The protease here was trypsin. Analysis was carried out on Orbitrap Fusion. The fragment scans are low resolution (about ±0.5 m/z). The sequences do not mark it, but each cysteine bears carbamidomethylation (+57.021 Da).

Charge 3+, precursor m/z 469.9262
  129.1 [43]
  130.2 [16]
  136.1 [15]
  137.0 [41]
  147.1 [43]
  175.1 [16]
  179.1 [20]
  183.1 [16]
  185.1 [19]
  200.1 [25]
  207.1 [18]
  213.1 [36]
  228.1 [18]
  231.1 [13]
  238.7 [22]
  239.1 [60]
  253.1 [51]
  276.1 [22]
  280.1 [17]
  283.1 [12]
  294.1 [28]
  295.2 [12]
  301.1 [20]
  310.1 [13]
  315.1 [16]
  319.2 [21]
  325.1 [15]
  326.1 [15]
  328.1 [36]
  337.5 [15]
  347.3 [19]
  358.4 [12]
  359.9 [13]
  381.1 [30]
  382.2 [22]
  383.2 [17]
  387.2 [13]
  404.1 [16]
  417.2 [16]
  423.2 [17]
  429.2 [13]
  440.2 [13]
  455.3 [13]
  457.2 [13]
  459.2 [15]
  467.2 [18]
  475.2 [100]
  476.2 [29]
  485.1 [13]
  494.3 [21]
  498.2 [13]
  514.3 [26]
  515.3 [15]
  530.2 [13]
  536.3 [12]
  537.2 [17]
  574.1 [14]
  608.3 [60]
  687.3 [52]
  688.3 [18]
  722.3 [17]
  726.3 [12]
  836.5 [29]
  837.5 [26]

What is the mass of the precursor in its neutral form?
A neutral mass of 1406.757 Da follows from (m/z − 1.00728) × 3.

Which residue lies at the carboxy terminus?
Lysine (K).

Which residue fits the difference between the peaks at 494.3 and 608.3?
Gap: 114.0 | Match: asparagine (N) | Residue mass: 114.0

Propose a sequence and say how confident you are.
KAAGFPDLNLSFK (confidence 99%)

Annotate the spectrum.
[(129.1, "y1-H2O"), (136.1, "b3 2+"), (147.1, "y1"), (183.1, "b2-NH3"), (200.1, "b2"), (253.1, "b3-H2O"), (294.1, "y2"), (310.1, "b4-H2O"), (328.1, "b4"), (381.1, "y3"), (457.2, "b5-H2O"), (467.2, "y8 2+"), (475.2, "b5"), (494.3, "y4"), (514.3, "b10 2+"), (608.3, "y5"), (687.3, "b7"), (688.3, "b7 13C"), (836.5, "y7")]